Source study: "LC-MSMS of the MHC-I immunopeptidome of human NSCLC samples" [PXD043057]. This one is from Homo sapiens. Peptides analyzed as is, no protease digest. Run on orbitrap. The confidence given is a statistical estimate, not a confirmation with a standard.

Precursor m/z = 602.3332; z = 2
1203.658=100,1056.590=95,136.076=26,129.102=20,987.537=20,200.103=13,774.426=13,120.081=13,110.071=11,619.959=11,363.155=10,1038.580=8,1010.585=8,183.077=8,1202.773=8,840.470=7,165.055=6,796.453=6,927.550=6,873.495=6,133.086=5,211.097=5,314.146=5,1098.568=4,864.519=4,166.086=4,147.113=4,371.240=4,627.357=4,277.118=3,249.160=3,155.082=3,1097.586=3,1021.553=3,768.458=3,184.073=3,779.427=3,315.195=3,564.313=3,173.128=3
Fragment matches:
* 166.09 = y1+
* 564.31 = y4+
* 200.10 = b2+
* 314.15 = b3+
* 796.45 = b7+
* 1038.58 = b9+
* 277.12 = y2-H2O+
* 774.43 = y6-NH3+
* 873.50 = y7-NH3+
* 987.54 = y8-NH3+
* 183.08 = b2-NH3+
* 779.43 = b7-NH3+
* 1021.55 = b9-NH3+
* 768.46 = a7+
* 1010.59 = a9+
* 1203.66 = p+
* 120.08 = imm. F
Best hit: AQNVARRIEF
Match probability: 99%
Formula: C52H86N18O15
Monoisotopic mass: 1202.6520 Da
Precursor mass error: -0.1 ppm
Backbone bonds with an ion: 5 of 9
Species: Homo sapiens